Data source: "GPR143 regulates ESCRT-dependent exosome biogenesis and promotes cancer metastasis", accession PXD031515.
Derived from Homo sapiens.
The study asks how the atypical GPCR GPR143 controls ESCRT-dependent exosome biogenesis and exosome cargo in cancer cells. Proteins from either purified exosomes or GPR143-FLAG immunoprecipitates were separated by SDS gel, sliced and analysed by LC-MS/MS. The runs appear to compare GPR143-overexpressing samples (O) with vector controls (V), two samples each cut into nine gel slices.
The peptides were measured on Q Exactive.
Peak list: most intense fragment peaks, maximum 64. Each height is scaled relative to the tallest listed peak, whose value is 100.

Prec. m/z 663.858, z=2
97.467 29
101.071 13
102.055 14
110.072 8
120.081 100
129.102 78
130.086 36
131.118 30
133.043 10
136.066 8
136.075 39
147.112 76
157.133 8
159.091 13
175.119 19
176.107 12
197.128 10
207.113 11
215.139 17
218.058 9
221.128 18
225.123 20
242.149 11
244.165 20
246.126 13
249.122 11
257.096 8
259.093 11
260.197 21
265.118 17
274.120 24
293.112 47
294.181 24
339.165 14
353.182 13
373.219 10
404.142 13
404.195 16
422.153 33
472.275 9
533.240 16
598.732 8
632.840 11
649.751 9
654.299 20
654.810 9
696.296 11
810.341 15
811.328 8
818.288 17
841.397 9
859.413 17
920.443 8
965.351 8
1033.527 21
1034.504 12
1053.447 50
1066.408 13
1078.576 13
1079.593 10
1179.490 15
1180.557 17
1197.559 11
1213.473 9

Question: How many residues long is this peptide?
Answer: It contains 10 residues.

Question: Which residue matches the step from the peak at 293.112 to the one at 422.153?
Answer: The gap equals 129.041 and corresponds to glutamate (E), which has a residue mass of 129.043.

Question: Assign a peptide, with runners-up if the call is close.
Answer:
1) EYELKM(ox)RITK 85%
2) FTSAVREELFK 5%

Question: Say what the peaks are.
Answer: y1 +K = 147.11; b2 +EY = 293.11; b3 +E = 422.15; b6 +LKM(ox) = 810.34; b8 +RI = 1079.59; b9 +T = 1180.56; y1-H2O = 129.10; y1-NH3 = 130.09; b3-H2O = 404.14; a1 = 102.06; a2 = 265.12; imm(Y) = 136.08

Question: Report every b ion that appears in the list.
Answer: b2, b3, b6, b8 and b9.

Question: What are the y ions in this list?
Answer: y1.

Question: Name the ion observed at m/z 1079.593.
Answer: The ion b8 accounts for m/z 1079.593: the first 8 residues (EYELKMRI), charge 1+.